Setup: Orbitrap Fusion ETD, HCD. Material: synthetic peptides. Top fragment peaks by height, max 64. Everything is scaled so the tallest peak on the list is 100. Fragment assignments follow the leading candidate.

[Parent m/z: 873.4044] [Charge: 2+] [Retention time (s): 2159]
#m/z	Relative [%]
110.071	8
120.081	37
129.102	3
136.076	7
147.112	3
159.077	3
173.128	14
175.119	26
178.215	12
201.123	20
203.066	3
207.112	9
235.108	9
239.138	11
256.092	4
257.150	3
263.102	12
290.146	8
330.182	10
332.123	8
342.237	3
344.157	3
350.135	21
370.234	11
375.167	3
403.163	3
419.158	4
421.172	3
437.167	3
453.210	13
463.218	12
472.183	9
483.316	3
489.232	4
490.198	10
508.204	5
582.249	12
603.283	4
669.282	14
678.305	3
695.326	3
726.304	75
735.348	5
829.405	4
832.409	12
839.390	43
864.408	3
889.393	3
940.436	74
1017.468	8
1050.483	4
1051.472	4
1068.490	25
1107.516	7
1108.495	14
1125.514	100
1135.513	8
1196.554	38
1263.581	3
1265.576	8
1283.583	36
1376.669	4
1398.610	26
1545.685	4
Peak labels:
mz,ion
175.119,y1
290.146,y2
453.210,y3
582.249,y4
669.282,y5
726.304,y6
839.390,y7
940.436,y8
1068.490,y9
1125.514,y10
1196.554,y11
1283.583,y12
1398.610,y13
1545.685,y14
201.123,b2
463.218,b4
678.305,b7
1050.483,y9-18
1051.472,y9-17
1107.516,y10-18
1108.495,y10-17
1265.576,y12-18
330.182,b3-18
603.283,b6-18
889.393,b9-18
173.128,a2
864.408,p-18(2+)
159.077,int. SA
203.066,int. DS
207.112,int. SF-28
235.108,int. SF
263.102,int. FD
332.123,int. SFD-18
344.157,int. SAGQ
350.135,int. SFD
421.172,int. FDSA
437.167,int. SFDS
120.081,immonium F
136.076,immonium Y
Assignment: LSFDSAGQTLGSEYDR
Conf.: 99%
Theoretical neutral mass: 1744.7904 Da
Precursor error: +2.2 ppm
Intensity explained: 83%
Observed mass: 1744.794 Da
Order not shown by the fragments: L1-S2